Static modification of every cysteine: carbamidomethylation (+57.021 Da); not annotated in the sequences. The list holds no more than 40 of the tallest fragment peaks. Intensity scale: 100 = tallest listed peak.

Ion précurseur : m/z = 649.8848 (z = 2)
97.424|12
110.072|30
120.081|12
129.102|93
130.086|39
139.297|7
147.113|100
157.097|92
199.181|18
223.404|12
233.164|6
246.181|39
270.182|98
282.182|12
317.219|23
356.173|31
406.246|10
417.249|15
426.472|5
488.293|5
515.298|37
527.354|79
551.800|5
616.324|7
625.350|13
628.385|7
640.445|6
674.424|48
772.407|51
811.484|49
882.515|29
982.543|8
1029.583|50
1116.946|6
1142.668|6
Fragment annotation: 110.072 = Imm-H; 120.081 = Imm-F; 129.102 = a1; 130.086 = y1-NH3; 147.113 = y1; 157.097 = b1; 246.181 = y2; 270.182 = b2; 282.182 = int. PIA; 317.219 = y3; 356.173 = int. FAH; 406.246 = y7++; 417.249 = b3; 488.293 = b4; 515.298 = y9++; 527.354 = y5; 625.350 = b5; 674.424 = y6; 772.407 = b6; 811.484 = y7; 882.515 = y8; 982.543 = b8; 1029.583 = y9; 1142.668 = y10
Suggested sequence: [Carbamyl]-IIFAHFPIAVK
Confidence in the match: 90%
Error: +0.3 ppm
Backbone bonds with an ion: 9 of 10
Protein match: Large ribosomal subunit protein uL6 (rpl6p, A0A060HGG4)
Taxon: Nitrososphaera viennensis
Measured neutral mass: 1297.755 Da

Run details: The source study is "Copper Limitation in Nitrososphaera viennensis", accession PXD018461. Derived from Nitrososphaera viennensis EN76. Recorded for this sample: strain: EN76; material: cells; treatment: copper limitation (TETA chelator); time: 13 days; extract: TRIzol protein extract. Proteolysis was carried out with trypsin. Mass spectrometer: Q Exactive Plus. The peak lists were processed by MaxQuant, which moves fragments of known charge to their 1+ m/z.